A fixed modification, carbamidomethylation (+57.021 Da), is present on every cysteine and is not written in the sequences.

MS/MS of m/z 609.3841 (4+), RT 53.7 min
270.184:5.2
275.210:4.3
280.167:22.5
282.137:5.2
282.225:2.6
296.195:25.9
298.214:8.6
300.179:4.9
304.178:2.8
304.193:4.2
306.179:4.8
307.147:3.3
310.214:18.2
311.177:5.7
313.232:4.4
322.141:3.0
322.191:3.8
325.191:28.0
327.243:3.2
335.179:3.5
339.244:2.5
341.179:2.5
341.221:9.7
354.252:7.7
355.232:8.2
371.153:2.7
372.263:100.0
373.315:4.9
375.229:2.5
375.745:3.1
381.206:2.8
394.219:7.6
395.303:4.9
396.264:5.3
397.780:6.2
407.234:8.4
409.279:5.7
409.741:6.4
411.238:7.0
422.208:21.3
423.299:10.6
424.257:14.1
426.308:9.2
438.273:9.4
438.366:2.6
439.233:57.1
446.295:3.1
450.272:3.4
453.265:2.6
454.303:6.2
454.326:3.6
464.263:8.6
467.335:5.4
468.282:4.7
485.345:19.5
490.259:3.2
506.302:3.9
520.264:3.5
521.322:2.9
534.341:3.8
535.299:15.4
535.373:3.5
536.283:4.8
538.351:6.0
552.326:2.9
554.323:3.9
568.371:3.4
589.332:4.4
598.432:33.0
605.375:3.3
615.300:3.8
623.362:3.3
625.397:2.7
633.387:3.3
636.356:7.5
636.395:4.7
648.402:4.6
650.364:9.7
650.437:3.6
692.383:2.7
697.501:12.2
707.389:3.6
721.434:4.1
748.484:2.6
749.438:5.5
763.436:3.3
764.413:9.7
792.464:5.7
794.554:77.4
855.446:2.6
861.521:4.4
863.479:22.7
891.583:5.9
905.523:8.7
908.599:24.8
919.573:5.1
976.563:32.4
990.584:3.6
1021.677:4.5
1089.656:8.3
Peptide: LLAGVTIAHGGVIPNINPVLLPKK (prob. 65%); or LLAGVTIAHGGVLPNINPVLLPKK (prob. 30%)
Leucine and isoleucine cannot be told apart here.
Matched peaks (top candidate):
- 372.26: y3+
- 794.55: y7+
- 439.23: int PNIN
- 598.43: y5+
- 325.19: int IPN
- 908.60: y8+
- 485.35: y4+
- 310.21: int VIP
- 424.26: int VIPN
- 697.50: y6+
- 423.30: int PVLL
- 341.22: int LAGV
- 438.27: int IPNI
- 426.31: a5+
- 298.21: b3+
- 1089.66: b12+
- 355.23: b4+
- 354.25: y3-H2O+
- 397.78: y7++
- 454.30: b5+
- 891.58: y8-NH3+
- 467.34: y4-H2O+
- 270.18: int GVI
- 536.28: int PNINP
- 1021.68: y9+
- 275.21: y2+
- 322.19: int IAH
- 650.44: b7-H2O+
- 990.58: b11+
- 568.37: y10++
- 327.24: a4+
- 446.30: y8-NH3++

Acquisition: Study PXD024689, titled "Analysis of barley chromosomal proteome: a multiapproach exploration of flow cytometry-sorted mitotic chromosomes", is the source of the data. The sample comes from Hordeum vulgare. Sample conditions: strain: Morex. Protease for the digest: trypsin. Acquired on maXis.